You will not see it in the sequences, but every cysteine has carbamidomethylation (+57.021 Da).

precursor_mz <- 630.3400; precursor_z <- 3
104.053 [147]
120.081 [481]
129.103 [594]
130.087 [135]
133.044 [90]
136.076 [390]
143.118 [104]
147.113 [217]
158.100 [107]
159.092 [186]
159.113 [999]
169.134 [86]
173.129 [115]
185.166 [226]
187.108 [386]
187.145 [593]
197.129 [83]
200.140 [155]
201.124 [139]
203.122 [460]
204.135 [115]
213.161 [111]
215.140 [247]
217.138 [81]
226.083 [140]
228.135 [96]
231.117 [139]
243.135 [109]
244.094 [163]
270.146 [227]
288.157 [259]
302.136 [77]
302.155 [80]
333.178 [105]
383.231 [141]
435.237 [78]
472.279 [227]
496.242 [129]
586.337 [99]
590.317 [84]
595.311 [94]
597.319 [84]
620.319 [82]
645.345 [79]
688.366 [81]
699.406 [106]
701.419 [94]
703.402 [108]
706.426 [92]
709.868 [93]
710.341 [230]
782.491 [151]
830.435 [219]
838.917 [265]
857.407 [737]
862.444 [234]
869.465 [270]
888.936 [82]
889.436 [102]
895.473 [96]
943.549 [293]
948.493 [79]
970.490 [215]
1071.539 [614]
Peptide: VSDKIGVIENMLEKADK
Posterior probability: 99%
Mods: none
Formula: C81H141N21O28S
Theoretical neutral mass: 1887.9976 Da
Cleavages seen: 10 of 16
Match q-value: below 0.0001
Neutral mass: 1887.998 Da
Residues whose order the peaks leave open: K4-G6, I8-E9, N10-M11, E13-K14, A15-D16
Interpreted peaks:
- 104.053: imm. M
- 129.103: y1-H2O
- 130.087: y1-NH3
- 147.113: y1
- 159.113: a2
- 187.108: b2
- 302.136: b3
- 333.178: y3
- 590.317: y5
- 597.319: y16+++
- 645.345: y11++
- 699.406: b7
- 703.402: y6
- 895.473: y16++
- 948.493: y8
Likely co-fragmented peptide: SVTLFDVYEGK, 2+, precursor 629.32. Ions: y2 204.135, b3 288.157, y4 496.242, y5 595.311, y6 710.341, y7 857.407, y8 970.490, y9 1071.539

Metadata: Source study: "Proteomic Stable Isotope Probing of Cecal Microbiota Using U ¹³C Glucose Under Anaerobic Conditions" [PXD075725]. The sample: organism: mouse cecal microbiota; treatment: 100% U-13C glucose labelling; medium: deoxygenated M9 medium with 0.3 g/L sodium thioglycolate; setting: anaerobic incubation. The proteins had been digested by trypsin. Instrument = Orbitrap Fusion Lumos; fragmentation = HCD.